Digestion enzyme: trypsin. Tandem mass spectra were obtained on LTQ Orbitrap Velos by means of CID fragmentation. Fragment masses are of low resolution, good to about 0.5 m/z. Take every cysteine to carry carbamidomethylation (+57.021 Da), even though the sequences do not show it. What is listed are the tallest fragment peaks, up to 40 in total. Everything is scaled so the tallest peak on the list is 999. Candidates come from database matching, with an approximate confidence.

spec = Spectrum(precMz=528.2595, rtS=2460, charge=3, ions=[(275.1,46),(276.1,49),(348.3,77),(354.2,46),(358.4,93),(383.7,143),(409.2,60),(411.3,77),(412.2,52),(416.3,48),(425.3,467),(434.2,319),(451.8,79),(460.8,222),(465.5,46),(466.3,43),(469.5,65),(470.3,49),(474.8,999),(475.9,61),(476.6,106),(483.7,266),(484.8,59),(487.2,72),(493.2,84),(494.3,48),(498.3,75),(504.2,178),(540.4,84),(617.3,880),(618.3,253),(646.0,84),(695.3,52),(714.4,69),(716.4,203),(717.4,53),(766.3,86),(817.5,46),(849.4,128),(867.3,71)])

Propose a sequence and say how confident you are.
HHFSADATVLNNEK (very strong)

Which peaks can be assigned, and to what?
mz,ion
276.1,y2
504.2,y4
617.3,y5
716.4,y6
817.5,y7
409.2,y7++
275.1,b2
695.3,b6
348.3,b6++
766.3,b7
383.7,b7++
867.3,b8
434.2,b8++
483.7,b9++
540.4,b10++
487.2,y4-NH3
493.2,y9-H2O++
849.4,b8-H2O
425.3,b8-H2O++
474.8,b9-H2O++
646.0,y12-H2O++ or b12-NH3++
618.3,y5 M+1
717.4,y6 M+1

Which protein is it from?
nicotinate phosphoribosyltransferase (mhp408, Q600P7, Mesomycoplasma hyopneumoniae), residues 303 to 316.